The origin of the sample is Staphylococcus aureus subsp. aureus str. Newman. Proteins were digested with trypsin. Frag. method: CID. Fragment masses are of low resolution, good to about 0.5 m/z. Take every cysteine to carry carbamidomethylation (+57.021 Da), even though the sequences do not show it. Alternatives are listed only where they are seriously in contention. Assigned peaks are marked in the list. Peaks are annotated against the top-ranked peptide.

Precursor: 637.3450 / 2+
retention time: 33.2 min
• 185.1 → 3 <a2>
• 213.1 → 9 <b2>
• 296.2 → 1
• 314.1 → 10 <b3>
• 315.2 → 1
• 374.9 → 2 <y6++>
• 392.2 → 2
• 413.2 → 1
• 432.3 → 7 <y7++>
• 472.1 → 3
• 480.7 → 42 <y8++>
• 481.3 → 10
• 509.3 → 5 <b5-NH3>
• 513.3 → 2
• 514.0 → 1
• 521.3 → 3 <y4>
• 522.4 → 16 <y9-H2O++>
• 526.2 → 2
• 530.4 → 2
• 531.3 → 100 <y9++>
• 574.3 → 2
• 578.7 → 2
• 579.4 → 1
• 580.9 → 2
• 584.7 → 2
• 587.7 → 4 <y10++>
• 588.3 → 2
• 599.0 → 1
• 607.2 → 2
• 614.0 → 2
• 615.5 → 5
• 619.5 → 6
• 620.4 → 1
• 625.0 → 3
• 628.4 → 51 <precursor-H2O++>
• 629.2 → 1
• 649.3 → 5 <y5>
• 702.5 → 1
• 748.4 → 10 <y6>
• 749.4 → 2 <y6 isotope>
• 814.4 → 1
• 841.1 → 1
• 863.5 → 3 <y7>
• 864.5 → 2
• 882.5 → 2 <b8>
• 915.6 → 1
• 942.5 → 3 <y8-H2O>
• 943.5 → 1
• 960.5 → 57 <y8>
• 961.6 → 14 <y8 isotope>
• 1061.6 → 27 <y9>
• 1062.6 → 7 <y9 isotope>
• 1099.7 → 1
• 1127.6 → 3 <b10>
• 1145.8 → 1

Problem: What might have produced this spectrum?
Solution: VITPDVKENMK, probability 0.99